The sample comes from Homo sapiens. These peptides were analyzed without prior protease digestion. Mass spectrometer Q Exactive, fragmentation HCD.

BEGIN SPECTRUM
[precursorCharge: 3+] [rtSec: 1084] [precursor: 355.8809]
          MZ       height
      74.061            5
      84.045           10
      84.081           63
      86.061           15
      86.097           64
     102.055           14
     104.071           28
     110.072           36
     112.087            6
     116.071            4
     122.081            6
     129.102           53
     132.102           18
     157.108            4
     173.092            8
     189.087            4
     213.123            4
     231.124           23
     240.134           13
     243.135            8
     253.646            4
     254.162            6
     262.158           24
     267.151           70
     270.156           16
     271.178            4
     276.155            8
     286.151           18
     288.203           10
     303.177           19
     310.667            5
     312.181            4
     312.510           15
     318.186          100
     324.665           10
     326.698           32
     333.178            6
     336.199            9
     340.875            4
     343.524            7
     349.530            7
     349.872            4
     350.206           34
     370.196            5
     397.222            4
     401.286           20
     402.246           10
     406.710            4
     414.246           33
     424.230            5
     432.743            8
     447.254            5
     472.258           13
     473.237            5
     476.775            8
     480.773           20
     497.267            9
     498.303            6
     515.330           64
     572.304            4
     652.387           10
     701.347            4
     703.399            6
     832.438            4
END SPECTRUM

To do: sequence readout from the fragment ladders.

With a charge of 3+, the precursor at m/z 355.8809 amounts to 1064.621 Da as a neutral molecule.

Reading from the C-terminal end, the y series starts at water plus a proton (19.018):
y1 132.102: +113.084 = L/I
y2 288.203: +156.101 = R
y3 401.286: +113.083 = L/I
y4 515.330: +114.044 = N
y5 652.387: +137.057 = H
Last y ion to MH+: 413.24 = a gap (residues unknown)

b ions, from the N-terminus, starting at a proton (1.007):
b2 286.151: +285.144 = a gap (could be E + R, or V + W, in either order)
b3 414.246: +128.095 = K

Result: <285.144>KHNLRL, incomplete where a mass is shown. Mass does not tell L from I, so L stands for either.

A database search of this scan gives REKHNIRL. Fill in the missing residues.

285.144: RE, 285.144 by calculation
Its calculated mass is 1064.620 Da, and the precursor gives 1064.621.

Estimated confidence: 99%
Labelled peaks:
E-18 immonium: 84.05
K-17 immonium: 84.08
L/I immonium: 86.10
E immonium: 102.06
H immonium: 110.07
R-17 immonium: 112.09
y1: 132.10
b4-18(2+): 267.15
y2-17: 271.18
b4(2+): 276.16
b2: 286.15
y2: 288.20
y5-17(2+): 318.19
b5-17(2+): 324.67
y5(2+): 326.70
b5(2+): 333.18
parent-17(3+): 350.21
b3-17: 397.22
y3: 401.29
b3: 414.25
y4-17: 498.30
y4: 515.33
y5: 652.39